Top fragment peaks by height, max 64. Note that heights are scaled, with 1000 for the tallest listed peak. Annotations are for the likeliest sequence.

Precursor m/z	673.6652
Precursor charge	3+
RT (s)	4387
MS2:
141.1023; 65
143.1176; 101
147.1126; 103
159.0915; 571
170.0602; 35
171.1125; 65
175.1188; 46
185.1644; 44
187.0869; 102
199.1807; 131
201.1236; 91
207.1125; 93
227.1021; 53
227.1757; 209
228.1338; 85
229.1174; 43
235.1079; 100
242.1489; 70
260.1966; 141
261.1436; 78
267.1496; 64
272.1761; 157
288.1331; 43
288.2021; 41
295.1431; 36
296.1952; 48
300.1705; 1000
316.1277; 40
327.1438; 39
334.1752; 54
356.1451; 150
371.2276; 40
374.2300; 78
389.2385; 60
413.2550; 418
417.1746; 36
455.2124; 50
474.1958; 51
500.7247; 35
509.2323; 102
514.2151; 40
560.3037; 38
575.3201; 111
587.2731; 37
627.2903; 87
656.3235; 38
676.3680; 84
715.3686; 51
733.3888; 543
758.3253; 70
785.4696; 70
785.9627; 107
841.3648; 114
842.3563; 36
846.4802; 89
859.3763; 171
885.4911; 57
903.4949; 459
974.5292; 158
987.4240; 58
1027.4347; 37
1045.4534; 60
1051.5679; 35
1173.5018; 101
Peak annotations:
143.1176,internal-GL-CO
147.1126,y1
159.0915,immonium W
171.1125,internal-GL
228.1338,b2
242.1489,internal-AGL
260.1966,y2
288.1331,internal-TW
316.1277,internal-WE
371.2276,y3-H2O
389.2385,y3
417.1746,internal-TWE
474.1958,internal-GTWE
575.3201,y4
627.2903,b5
676.3680,y5
715.3686,y6-H2O
733.3888,y6
758.3253,b6
841.3648,b7-H2O
842.3563,b7-NH3
846.4802,y7
859.3763,b7
885.4911,y8-H2O
903.4949,y8
974.5292,y9
1027.4347,b8-H2O
1045.4534,b8
1173.5018,b10
First choice: INFHDMTWAGLGTWELK, high, 99%
Mods: none | Theoretical neutral mass: 2017.9720 Da | Precursor error: +0.9 ppm | Cleavages seen: 13 of 16 | From protein: Uncharacterized protein (PSYICH_LOCUS2310, A0A9P0G453) | Residues: 72-88 | Organism: Psylliodes chrysocephalus | Measured neutral mass: 2017.974 Da

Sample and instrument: The sample was taken from Psylliodes chrysocephalus. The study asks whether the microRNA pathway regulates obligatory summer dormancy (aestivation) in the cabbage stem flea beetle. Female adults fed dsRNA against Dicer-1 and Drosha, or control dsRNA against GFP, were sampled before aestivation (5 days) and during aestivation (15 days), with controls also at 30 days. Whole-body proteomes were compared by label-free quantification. Sample details: material: whole body, adult females (pool of 4). The proteins underwent trypsin digestion. Precursors were fragmented using HCD; instrument: Q Exactive.